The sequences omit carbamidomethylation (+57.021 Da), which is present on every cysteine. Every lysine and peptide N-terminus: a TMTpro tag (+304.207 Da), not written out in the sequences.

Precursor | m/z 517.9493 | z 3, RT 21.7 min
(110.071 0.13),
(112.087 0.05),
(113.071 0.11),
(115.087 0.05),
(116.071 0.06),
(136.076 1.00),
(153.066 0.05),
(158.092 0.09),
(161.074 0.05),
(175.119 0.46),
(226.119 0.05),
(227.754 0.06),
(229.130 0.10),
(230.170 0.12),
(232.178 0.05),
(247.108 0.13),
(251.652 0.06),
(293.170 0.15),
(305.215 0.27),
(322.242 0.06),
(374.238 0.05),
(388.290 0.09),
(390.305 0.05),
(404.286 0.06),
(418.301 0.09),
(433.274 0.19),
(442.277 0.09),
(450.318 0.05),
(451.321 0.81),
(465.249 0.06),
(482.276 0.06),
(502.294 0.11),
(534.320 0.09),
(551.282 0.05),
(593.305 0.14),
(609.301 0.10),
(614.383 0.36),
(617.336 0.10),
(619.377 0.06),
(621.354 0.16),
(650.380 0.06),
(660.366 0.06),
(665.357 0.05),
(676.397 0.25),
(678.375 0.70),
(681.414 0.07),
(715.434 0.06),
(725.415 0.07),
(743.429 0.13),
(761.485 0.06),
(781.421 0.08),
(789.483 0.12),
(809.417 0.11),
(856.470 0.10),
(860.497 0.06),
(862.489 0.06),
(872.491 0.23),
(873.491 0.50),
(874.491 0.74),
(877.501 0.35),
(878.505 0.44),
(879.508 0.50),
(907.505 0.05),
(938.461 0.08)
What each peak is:
136.076	immonium Y
305.215	cleaved tag
433.274	b1
451.321	y1
534.320	b2
551.282	y7-H2O++
614.383	y2
621.354	b3
650.380	a4
660.366	b4-H2O
678.375	b4
725.415	y3-H2O
743.429	y3
781.421	a5
809.417	b5
938.461	b6
Call: QTSGMEYK (prob. 0.99)
Mods: only the fixed ones | Mass error: +0.1 ppm | Matched intensity: 39% | Bonds covered: 7 of 7 | Protein match: Calnexin (CANX, P27824) | Protein positions: 508-515 | Species: Homo sapiens | Precursor neutral mass: 1550.826 Da | Stretches of unproven order: none

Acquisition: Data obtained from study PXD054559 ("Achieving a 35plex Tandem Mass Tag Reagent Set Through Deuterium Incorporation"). Species of origin: Homo sapiens. Sample conditions: material: cells. The peptides come from proteins digested with trypsin. Fragment ions were generated by HCD.